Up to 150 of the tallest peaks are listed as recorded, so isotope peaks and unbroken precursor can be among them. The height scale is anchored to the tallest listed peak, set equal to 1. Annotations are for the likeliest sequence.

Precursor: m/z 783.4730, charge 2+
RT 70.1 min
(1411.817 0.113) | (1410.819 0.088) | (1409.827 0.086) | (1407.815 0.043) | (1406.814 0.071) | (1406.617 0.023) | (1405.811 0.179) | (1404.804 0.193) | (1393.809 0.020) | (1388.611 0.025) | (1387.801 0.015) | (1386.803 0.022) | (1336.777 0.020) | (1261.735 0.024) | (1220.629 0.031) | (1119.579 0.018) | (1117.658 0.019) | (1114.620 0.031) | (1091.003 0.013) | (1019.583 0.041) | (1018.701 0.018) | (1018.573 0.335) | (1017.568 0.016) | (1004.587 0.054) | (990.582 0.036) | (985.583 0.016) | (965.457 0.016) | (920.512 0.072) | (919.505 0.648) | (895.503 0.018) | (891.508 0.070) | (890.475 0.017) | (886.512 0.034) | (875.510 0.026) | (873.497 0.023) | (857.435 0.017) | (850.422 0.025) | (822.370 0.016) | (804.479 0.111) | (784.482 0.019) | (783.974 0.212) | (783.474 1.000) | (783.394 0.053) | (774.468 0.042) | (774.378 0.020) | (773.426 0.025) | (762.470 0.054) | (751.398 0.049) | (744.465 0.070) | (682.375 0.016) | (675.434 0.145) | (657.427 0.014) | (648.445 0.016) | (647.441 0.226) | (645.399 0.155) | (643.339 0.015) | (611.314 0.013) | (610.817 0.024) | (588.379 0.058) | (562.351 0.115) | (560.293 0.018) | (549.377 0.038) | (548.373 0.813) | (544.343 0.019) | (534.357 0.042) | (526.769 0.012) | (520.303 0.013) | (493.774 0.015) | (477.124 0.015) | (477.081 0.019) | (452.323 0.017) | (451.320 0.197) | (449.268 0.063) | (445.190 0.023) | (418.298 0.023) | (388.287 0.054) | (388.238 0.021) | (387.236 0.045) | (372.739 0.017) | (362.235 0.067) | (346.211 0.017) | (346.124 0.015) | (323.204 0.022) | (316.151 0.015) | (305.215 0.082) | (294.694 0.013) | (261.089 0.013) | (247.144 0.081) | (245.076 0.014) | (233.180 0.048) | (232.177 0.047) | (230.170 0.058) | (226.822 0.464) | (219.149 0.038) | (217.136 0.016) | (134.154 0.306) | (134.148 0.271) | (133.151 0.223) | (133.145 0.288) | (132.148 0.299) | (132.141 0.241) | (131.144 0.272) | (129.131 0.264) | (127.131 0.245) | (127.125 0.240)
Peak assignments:
- y_1, 451.32
- y_2, 548.37
- y_3, 647.44
- y_4, 762.47
- y_5, 891.51
- y_6, 1004.59
- b_1, 362.24
- b_2, 449.27
- b_3, 562.35
- b_4, 675.43
- b_5, 804.48
- b_6, 919.51
- b_7, 1018.57
- y_5-H2O, 873.50
- b_3-H2O, 544.34
- b_4-H2O, 657.43
- a_3, 534.36
- a_7, 990.58
- precursor-H2O 2+, 774.47
- precursor 2+, 783.47
- int(ED), 245.08
- intact tag, 305.22
- tag reporter, 127.13
- tag reporter, 127.13
- tag reporter, 129.13
- tag reporter, 131.14
- tag reporter, 132.14
- tag reporter, 132.15
- tag reporter, 133.15
- tag reporter, 133.15
- tag reporter, 134.15
- tag reporter, 134.15
- y_1 isotope, 452.32
- y_2 isotope, 549.38
- y_3 isotope, 648.45
- precursor 2+ isotope, 783.97
- precursor 2+ 2nd isotope, 784.48
- b_6 isotope, 920.51
- b_7 isotope, 1019.58
Peptide: (tmtpro)-GSLLEDVPK(tmtpro) (prob. 0.99)
Monoisotopic mass: 1564.9322 Da; Precursor error: -0.5 ppm; Share of listed intensity explained: 72%; Backbone bonds with an ion: 8 of 8; Protein's organism: Bdellovibrio bacteriovorus; Neutral mass: 1564.931 Da

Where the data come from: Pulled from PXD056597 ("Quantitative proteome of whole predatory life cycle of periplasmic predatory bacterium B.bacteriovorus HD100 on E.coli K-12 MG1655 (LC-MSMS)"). Organism of origin: Bdellovibrio bacteriovorus HD100. Digest: trypsin. Spectrometer: Orbitrap Fusion Lumos.